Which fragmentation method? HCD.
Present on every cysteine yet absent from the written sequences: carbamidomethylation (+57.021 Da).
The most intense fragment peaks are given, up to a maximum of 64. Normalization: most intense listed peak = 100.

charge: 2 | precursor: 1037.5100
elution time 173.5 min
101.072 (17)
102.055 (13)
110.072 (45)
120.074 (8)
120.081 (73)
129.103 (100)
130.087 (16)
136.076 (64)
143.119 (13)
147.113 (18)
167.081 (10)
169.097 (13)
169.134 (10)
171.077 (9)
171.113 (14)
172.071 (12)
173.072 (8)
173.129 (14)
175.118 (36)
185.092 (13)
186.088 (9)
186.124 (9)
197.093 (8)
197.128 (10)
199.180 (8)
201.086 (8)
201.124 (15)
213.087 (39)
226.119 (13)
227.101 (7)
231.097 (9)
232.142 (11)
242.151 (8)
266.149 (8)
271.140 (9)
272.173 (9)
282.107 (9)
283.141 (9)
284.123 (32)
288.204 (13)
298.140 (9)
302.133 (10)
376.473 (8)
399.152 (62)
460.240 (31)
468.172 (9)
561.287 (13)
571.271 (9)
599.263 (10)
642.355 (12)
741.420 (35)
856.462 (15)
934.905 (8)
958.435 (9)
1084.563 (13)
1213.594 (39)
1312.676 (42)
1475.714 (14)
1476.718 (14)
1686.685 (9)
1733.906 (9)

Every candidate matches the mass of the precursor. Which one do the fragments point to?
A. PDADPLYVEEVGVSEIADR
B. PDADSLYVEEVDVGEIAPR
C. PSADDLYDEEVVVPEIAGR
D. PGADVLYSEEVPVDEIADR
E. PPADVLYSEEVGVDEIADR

Answer: B (PDADSLYVEEVDVGEIAPR).

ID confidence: 0.90
Marked peaks: 102.055 is immonium E; 136.076 is immonium Y; 175.118 is y1; 185.092 is a2; 213.087 is b2; 272.173 is y2; 284.123 is b3; 399.152 is b4; 468.172 is b5-H2O; 571.271 is a6; 599.263 is b6; 642.355 is y6; 741.420 is y7; 856.462 is y8; 1084.563 is y10; 1213.594 is y11; 1312.676 is y12; 1475.714 is y13; 1476.718 is y13 iso1